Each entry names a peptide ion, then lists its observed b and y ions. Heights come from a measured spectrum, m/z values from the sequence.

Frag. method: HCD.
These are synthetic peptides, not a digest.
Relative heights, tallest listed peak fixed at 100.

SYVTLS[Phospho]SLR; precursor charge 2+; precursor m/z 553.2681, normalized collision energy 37
[855.434,6] (y_7)
[756.365,19] (y_6)
[655.317,4] (y_5)
[542.233,11] (y_4)
[375.235,17] (y_3)
[350.171,7] (b_3)
[288.203,4] (y_2)
[251.103,100] (b_2)
[175.119,55] (y_1)

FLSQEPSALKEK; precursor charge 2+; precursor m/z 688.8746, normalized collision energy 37
[1229.674,1] (y_11)
[1116.589,33] (y_10)
[1029.557,4] (y_9)
[901.499,18] (y_8)
[772.456,100] (y_7)
[675.404,10] (y_6)
[605.293,2] (b_5)
[588.372,11] (y_5)
[558.798,3] (y_10++)
[517.334,18] (y_4)
[476.250,1] (b_4)
[404.250,33] (y_3)
[386.732,5] (y_7++)
[348.192,7] (b_3)
[276.155,16] (y_2)
[261.160,43] (b_2)
[147.113,10] (y_1)

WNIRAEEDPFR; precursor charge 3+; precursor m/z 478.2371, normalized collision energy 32
[863.389,4] (y_7)
[792.352,2] (y_6)
[663.310,4] (y_5)
[623.812,66] (y_10++)
[566.791,17] (y_9++)
[534.267,5] (y_4)
[510.249,5] (y_8++)
[419.240,100] (y_3)
[322.187,4] (y_2)
[301.130,2] (b_2)
[210.124,6] (y_3++)
[175.119,15] (y_1)

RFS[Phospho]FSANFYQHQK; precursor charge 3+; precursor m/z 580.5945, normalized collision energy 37
[1037.424,9] (b_8)
[964.464,22] (y_7)
[890.356,63] (b_7)
[850.421,49] (y_6)
[776.313,15] (b_6)
[705.276,20] (b_5)
[703.352,99] (y_5)
[618.244,10] (b_4)
[540.289,44] (y_4)
[425.714,14] (y_6++)
[412.230,100] (y_3)
[353.141,12] (b_5++)
[352.180,11] (y_5++)
[304.177,85] (b_2)
[275.171,26] (y_2)
[147.113,26] (y_1)

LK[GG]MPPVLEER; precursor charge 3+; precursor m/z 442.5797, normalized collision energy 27
[839.462,2] (y_7)
[780.444,18] (b_6)
[742.409,12] (y_6)
[681.375,2] (b_5)
[645.357,23] (y_5)
[584.322,42] (b_4)
[576.310,1] (b_9++)
[546.288,100] (y_4)
[487.270,43] (b_3)
[433.204,39] (y_3)
[420.235,5] (y_7++)
[371.708,1] (y_6++)
[356.229,6] (b_2)
[341.191,12] (b_5++)
[304.162,20] (y_2)
[292.665,23] (b_4++)
[273.648,8] (y_4++)
[244.138,6] (b_3++)
[175.119,9] (y_1)

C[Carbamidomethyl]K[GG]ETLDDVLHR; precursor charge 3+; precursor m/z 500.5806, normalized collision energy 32
[1075.472,4] (b_8)
[976.404,21] (b_7)
[968.516,4] (y_8)
[867.468,8] (y_7)
[861.377,6] (b_6)
[754.384,61] (y_6)
[746.350,9] (b_5)
[639.357,43] (y_5)
[633.266,17] (b_4)
[549.283,3] (y_9++)
[532.218,13] (b_3)
[524.330,34] (y_4)
[488.706,6] (b_7++)
[484.762,3] (y_8++)
[434.238,5] (y_7++)
[431.192,3] (b_6++)
[425.262,100] (y_3)
[403.176,7] (b_2)
[377.696,12] (y_6++)
[320.182,10] (y_5++)
[312.178,48] (y_2)
[262.669,11] (y_4++)
[213.135,9] (y_3++)
[175.119,30] (y_1)
[156.593,5] (y_2++)